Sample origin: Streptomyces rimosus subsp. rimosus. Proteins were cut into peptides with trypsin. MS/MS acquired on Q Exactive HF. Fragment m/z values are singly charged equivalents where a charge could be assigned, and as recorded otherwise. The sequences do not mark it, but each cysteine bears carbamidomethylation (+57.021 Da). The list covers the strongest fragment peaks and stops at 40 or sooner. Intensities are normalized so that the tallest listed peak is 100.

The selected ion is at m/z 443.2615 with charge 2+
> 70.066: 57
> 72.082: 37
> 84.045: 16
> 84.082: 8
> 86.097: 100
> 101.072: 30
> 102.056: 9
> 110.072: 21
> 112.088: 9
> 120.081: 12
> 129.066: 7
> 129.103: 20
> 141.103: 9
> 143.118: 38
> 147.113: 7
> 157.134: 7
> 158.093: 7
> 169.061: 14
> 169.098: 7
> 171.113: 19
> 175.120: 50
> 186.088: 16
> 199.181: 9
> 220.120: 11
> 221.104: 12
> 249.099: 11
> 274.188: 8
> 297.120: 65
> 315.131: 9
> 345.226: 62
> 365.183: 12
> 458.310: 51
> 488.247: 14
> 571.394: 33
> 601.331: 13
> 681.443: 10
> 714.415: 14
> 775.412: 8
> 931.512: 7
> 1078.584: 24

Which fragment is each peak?
y1 +R 175.120
y2 +V 274.188
y3 +A 345.226
y4 +I 458.310
y5 +L 571.394
b3 +EGQ 315.131
y1-NH3 158.093
b2-H2O 169.061
b3-H2O 297.120
a1 102.056
internal AV-CO 143.118
internal AV 171.113
internal GQ 186.088
Imm-V 72.082
Imm-E-H2O 84.045
Imm-L/I 86.097
Imm-Q 101.072
Imm-R-NH3 112.088

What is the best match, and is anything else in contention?
EGQLIAVR [confident]